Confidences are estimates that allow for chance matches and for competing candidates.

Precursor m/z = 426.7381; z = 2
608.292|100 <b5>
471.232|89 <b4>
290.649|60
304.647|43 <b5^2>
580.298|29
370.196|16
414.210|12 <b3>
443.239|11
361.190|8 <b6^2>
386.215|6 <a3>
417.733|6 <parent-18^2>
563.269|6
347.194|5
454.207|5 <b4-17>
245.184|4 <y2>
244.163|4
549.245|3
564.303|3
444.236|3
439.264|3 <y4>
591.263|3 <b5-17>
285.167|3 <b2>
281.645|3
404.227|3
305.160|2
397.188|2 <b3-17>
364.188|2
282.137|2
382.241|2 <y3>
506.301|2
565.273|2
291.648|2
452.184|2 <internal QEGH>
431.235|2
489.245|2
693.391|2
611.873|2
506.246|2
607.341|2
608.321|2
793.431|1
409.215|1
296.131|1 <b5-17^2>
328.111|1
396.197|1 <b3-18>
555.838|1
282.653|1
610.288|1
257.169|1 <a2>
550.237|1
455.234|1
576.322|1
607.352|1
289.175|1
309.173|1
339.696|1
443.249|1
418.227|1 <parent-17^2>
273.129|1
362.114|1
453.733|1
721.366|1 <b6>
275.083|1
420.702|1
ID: RQEGHLL, low; else RGAEGHLL, very low
Different peptides fit this precursor.
Measured neutral mass: 851.462 Da

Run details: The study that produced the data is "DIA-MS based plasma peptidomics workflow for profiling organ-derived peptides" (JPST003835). Taxon: Mus musculus. Sample conditions: material: plasma; extract: endogenous peptide extract. No protease digestion was performed before the peptides were measured. Instrument | timsTOF HT.